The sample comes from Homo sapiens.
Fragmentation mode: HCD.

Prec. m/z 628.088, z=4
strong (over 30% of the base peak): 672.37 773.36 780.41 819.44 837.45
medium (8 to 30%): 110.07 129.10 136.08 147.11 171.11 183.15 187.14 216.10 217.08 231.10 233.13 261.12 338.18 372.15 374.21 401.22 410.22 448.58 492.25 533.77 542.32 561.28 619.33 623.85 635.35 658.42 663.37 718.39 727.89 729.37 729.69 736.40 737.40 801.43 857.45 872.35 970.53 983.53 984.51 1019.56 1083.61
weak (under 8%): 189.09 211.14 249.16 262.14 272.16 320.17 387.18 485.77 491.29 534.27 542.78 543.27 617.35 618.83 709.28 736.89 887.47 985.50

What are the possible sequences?
SLHPTVTTISEPYIIQTHTKDK (secure, 99%)

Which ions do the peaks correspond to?
m/z 672.37: y11^2
m/z 780.41: y13^2
m/z 819.44: b8-H2O
m/z 837.45: b8
m/z 261.12: PY internal
m/z 970.53: y8
m/z 338.18: b3
m/z 233.13: PY-CO internal
m/z 448.58: y11^3
m/z 718.39: b7-H2O
m/z 374.21: PYI internal
m/z 635.35: b6
m/z 663.37: y11-H2O^2
m/z 857.45: y7
m/z 1083.61: y9
m/z 410.22: b8-H2O^2
m/z 136.08: Y immonium
m/z 110.07: H immonium
m/z 727.89: y12-H2O^2
m/z 129.10: y1-H2O
m/z 623.85: y10^2
m/z 217.08: SE internal
m/z 542.32: y9^2
m/z 736.40: b7
m/z 147.11: y1
m/z 737.40: y12^2 M+1
m/z 1019.56: b10-H2O
m/z 189.09: SE-CO internal
m/z 887.47: y15^2
m/z 736.89: y12^2
m/z 485.77: y8^2
m/z 491.29: y4
m/z 320.17: b3-H2O
m/z 617.35: b6-H2O
m/z 262.14: y2